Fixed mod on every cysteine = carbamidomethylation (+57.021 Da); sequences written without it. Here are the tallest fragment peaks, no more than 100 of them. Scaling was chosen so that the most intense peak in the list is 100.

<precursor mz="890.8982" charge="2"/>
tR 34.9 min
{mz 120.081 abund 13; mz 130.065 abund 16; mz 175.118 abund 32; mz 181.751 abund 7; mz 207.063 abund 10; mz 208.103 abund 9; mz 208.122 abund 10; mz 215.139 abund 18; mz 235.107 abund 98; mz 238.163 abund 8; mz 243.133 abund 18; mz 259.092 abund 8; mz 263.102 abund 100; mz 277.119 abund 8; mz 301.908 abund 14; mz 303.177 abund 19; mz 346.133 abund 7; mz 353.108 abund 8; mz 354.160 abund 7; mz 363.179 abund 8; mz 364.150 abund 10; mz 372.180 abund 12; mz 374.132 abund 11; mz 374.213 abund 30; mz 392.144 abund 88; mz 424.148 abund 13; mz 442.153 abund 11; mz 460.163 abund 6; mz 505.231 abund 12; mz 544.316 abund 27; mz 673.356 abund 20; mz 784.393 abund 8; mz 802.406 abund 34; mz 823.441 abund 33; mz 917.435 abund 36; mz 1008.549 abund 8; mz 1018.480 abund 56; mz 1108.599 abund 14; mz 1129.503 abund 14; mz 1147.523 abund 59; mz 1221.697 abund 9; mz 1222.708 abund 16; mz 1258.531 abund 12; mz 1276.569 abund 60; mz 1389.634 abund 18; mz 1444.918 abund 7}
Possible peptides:
  DFELEETDEEK(ac)AQR, probable
PTMs: acetylation on K11 | Calculated monoisotopic mass: 1779.7799 Da | Precursor error: +1.1 ppm | Matched intensity: 78% | Backbone bonds with an ion: 12 of 13 | Precursor neutral mass: 1779.782 Da | Order taken from the database: D1-F2
Interpreted peaks: 263.10 b2, 235.11 a2, 392.14 b3, 1276.57 y10, 1147.52 y9, 1018.48 y8, 917.44 y7, 802.41 y6, 175.12 y1, 374.21 y3, 544.32 y4, 673.36 y5, 303.18 y2, 215.14 internal-EL-CO, 1389.63 y11, 243.13 internal-EL, 1129.50 y9-H2O, 120.08 immonium F, 505.23 b4, 1258.53 y10-H2O, 374.13 b3-H2O, 364.15 a3, 277.12 internal-FE, 259.09 internal-EE, 784.39 y6-H2O

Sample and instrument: Protein cleavage by trypsin. The instrument was Q Exactive, and the fragmentation method was HCD.